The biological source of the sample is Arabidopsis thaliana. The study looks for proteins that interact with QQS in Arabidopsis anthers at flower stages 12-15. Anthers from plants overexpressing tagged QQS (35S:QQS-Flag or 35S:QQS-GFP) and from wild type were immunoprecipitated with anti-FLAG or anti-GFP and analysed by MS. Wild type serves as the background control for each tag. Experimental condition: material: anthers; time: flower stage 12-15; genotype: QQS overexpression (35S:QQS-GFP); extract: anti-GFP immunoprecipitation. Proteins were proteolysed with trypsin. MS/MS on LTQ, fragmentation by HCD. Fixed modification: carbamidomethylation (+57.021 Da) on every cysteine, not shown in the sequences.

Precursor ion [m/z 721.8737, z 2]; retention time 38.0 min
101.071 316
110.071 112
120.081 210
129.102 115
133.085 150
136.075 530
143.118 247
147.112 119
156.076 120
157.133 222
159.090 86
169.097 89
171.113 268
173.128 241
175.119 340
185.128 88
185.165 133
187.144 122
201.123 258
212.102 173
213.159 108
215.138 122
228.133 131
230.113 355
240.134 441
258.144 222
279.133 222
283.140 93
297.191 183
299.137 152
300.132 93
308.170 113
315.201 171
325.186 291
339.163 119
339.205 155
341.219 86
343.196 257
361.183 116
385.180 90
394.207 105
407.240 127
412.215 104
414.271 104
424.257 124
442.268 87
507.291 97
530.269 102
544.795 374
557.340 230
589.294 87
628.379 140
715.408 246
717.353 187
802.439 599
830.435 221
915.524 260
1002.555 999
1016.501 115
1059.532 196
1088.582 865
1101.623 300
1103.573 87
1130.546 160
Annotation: 175.119 y1, 101.071 immonium Q, 157.133 a2, 830.435 y7, 717.353 y6, 1130.546 y9, 361.183 y3, 1016.501 y8, 185.128 b2, 589.294 y5, 159.090 immonium W
Best hit: AIQNWIQVEGER - 90%
Modified residues: none
Molecular formula: C63H99N19O20
Monoisotopic mass: 1441.7314 Da
Precursor error: +1.0 ppm
Matched intensity: 14%
Precursor neutral mass: 1441.733 Da